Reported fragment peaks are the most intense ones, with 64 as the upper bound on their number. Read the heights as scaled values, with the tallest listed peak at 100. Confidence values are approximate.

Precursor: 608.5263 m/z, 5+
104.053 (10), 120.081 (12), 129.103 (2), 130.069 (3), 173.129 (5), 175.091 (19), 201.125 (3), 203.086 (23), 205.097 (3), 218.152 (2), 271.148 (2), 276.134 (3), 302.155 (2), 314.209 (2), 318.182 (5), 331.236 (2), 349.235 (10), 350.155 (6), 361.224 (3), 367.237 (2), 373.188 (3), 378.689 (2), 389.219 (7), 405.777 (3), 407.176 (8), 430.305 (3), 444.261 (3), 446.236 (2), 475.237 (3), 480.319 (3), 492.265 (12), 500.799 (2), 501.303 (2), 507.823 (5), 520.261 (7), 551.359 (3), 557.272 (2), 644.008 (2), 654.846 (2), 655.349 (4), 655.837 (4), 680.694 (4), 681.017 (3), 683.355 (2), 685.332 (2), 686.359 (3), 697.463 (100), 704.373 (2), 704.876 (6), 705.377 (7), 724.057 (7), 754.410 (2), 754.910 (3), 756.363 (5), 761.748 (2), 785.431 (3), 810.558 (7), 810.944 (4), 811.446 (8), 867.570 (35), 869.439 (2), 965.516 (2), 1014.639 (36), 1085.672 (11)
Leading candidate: AREEAQAIIQQATKAGEEKAQEIVEAAR
Confidence in the match: 90%
Modifications: none; Monoisotopic mass: 3037.5792 Da; Precursor mass error: +5.2 ppm; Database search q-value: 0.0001; Precursor neutral mass: 3037.595 Da; Order not fixed by the main ion series: A1-A5, Q10-A12, T13-V24, E25-R28
Matched peaks: 378.689 = b7²⁺; 446.236 = y4; 557.272 = b5; 655.349 = b12²⁺; 685.332 = b6; 686.359 = y19³⁺; 724.057 = y20³⁺; 756.363 = b7; 761.748 = y21³⁺; 785.431 = y22³⁺; 869.439 = b8; 965.516 = b9-NH3

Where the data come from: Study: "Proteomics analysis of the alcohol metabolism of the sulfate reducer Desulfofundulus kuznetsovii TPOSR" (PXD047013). The biological material was derived from Desulfofundulus sp. TPOSR. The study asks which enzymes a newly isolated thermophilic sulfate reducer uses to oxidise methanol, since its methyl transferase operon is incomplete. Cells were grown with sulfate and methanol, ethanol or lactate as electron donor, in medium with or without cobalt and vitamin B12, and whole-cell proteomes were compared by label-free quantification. Sample conditions: strain: TPOSR (DSM 110707); genome: GCF_011393055.1; material: cells; treatment: lactate (20 mM) as electron donor; time: mid-exponential phase. Peptides were generated by digestion with trypsin. MS instrument: Orbitrap Exploris 480 | fragmentation: HCD.